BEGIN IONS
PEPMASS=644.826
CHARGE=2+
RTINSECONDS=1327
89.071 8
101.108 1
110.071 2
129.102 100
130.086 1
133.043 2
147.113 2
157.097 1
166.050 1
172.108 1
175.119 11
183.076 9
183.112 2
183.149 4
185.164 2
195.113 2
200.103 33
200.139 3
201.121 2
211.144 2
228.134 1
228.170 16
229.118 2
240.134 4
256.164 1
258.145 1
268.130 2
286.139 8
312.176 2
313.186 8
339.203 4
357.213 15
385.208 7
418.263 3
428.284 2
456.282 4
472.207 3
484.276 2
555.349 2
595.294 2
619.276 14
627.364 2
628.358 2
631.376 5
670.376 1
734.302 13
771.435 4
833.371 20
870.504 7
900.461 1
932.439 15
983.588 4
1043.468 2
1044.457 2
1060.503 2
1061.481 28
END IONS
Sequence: VKEVVDFC[Carbamidomethyl]HR
Assignment confidence: very strong, 99%
Intensity explained: 41% | Cleavages seen: 9 of 9 | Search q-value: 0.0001 | Source protein: D-tagatose-1,6-bisphosphate aldolase subunit GatY (gatY, Q8X4R2) | Measured neutral mass: 1287.637 Da | Residues the ladder does not order: none
Annotation: 175.119 is y1, 312.176 is y2, 472.207 is y3, 619.276 is y4, 734.302 is y5, 833.371 is y6, 932.439 is y7, 1061.481 is y8, 595.294 is y9^2, 228.170 is b2, 357.213 is b3, 456.282 is b4, 555.349 is b5, 670.376 is b6, 1043.468 is y8-H2O, 1044.457 is y8-NH3, 211.144 is b2-NH3, 339.203 is b3-H2O, 428.284 is a4, 101.108 is imm(K), 110.071 is imm(H), 133.043 is imm(C(cam))

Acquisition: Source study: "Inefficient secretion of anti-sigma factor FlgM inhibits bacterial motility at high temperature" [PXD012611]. The sample comes from Escherichia coli. Proteins were digested with trypsin. The mass spectrometer used for acquisition was Q Exactive.